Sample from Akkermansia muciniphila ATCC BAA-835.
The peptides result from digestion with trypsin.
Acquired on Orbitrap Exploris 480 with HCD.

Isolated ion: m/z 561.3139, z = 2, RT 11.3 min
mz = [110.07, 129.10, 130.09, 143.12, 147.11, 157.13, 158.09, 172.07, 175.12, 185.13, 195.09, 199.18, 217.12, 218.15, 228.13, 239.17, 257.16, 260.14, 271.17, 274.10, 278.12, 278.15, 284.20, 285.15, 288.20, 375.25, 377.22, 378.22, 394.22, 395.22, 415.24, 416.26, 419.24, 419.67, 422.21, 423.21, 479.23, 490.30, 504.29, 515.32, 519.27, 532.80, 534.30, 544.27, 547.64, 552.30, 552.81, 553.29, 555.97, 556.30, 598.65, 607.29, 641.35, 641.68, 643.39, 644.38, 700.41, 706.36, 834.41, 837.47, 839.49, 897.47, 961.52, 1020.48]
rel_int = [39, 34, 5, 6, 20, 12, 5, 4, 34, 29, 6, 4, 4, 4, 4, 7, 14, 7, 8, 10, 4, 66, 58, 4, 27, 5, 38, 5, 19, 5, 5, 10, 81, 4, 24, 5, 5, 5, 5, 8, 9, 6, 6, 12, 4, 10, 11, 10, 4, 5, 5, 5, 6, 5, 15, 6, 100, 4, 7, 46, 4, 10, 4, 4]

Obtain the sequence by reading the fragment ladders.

For the precursor at m/z 561.3139 in charge state 2+, the neutral mass is 1120.613 Da.

y series, read from the C-terminus, beginning at water plus a proton (19.018):
y1 175.12: +156.10 = R
y2 288.20: +113.08 = L/I
y(n) 416.26: +128.06 = a gap that fits Q, or A + G (order open)
y(n) 515.32: +99.06 = V
y(n) 643.39: +128.07 = Q
y(n) 700.41: +57.02 = G
y(n) 837.47: +137.06 = H
Remainder from the last y ion to MH+: 284.15 = a gap that fits Q + R (order open)

The b series goes from the N-terminus, and its starting value is a proton (1.007):
b(n) 172.07: +171.06 = a gap that fits G + N (order open)
b(n) 285.15: +113.08 = L/I
b(n) 422.21: +137.06 = H
b(n) 479.23: +57.02 = G
b(n) 607.29: +128.06 = Q
b(n) 706.36: +99.07 = V
b(n) 834.41: +128.05 = a gap that fits Q, or A + G (order open)
Last b ion to whole peptide (MH+, less water): 269.20 = a gap that fits L/I + R (order open)

From these steps alone: {171.06}LHGQV{128.05}LR. Any L could be I.

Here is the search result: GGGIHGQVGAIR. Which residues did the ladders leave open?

171.06: GGG, 171.064 by calculation
128.05: GA, 128.059 by calculation
The peptide's calculated mass is 1120.610 Da.

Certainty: very strong
Ion assignments:
- Imm-H, 110.07
- internal AI-CO, 157.13
- y1-NH3+, 158.09
- b3+, 172.07
- y1+, 175.12
- internal AI, 185.13
- internal HG, 195.09
- internal QV, 228.13
- a4+, 257.16
- y2-NH3+, 271.17
- b4+, 285.15
- y2+, 288.20
- a5+, 394.22
- y4+, 416.26
- y8++, 419.24
- b5+, 422.21
- b6+, 479.23
- y10++, 504.29
- y5+, 515.32
- y11++, 532.80
- parent-H2O++, 552.30
- parent-NH3++, 552.81
- b7+, 607.29
- y6+, 643.39
- y7+, 700.41
- b8+, 706.36
- b10+, 834.41
- y8+, 837.47